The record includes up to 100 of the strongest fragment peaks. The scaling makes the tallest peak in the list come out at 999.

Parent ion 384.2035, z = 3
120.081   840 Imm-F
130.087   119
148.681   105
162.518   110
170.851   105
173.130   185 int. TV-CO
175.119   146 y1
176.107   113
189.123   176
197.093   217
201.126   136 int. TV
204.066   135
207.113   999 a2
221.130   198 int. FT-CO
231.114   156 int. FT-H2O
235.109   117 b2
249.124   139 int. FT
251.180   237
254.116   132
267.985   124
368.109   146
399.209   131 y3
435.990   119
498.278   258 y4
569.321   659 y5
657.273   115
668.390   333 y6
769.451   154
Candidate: SFFTVAVSHR
Match probability: 99%
Mods: none
Formula: C53H79N15O14
Calculated monoisotopic mass: 1149.5931 Da
Precursor error: -3.8 ppm
Explained intensity: 67%
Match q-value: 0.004
From protein: Glucoamylase (glaA, P36914)
Taxon: Aspergillus oryzae
Termini: one end was not made by the enzyme

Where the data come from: Species in the dataset: Lathyrus oleraceus and Aspergillus oryzae RIB40. Conditions of this sample: material: aqueous extract of colonized pea; time: 7 days; medium: whole yellow pea (solid-state fermentation). The digesting enzyme was trypsin. Instrument for these spectra: Orbitrap Exploris 480.